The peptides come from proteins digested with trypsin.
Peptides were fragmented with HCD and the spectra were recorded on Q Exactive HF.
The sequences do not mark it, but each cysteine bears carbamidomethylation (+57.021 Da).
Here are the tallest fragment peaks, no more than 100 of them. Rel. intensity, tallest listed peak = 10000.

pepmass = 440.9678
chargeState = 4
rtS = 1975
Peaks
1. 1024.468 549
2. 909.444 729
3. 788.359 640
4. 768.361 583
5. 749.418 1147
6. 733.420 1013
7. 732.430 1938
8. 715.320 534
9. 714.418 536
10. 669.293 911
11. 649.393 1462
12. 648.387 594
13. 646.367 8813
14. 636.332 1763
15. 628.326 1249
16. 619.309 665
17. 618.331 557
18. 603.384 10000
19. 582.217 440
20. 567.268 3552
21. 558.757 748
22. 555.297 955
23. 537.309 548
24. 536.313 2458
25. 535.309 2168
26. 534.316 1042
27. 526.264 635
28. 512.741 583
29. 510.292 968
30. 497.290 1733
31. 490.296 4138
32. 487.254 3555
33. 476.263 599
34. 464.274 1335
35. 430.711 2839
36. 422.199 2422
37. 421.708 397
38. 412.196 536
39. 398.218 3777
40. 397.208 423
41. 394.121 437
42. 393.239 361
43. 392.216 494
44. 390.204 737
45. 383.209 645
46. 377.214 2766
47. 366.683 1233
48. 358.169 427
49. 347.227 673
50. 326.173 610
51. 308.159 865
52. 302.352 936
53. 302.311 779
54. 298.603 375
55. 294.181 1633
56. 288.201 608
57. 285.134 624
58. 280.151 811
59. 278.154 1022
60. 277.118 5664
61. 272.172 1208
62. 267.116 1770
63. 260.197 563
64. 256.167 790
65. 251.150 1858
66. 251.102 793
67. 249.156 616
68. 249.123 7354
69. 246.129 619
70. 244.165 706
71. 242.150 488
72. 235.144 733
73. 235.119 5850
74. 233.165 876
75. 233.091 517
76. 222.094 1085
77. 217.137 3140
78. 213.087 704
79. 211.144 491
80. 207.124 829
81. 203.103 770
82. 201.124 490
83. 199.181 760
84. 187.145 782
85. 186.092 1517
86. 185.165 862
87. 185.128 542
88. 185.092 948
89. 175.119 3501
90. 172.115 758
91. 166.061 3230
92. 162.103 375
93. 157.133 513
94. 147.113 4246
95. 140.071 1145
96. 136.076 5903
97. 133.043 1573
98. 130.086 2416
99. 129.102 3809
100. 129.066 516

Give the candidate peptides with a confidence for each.
LHFVMCLQCGSRPR
ID confidence: confident

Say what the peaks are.
Imm-C(cam) = 133.043; y1 = 175.119; b2 = 251.150; y2 = 272.172; y5-NH3^2+ = 278.154; y6-NH3^2+ = 358.169; y6^2+ = 366.683; b3 = 398.218; y7-H2O^2+ = 421.708; y10^3+ = 422.199; y7^2+ = 430.711; y8^2+ = 487.254; b4 = 497.290; y5-NH3 = 555.297; y9-NH3^2+ = 558.757; y9^2+ = 567.268; b5 = 628.326; b6 = 788.359

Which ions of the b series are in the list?
b2, b3, b4, b5 and b6.

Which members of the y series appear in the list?
y1, y2, y6, y7, y8, y9 and y10.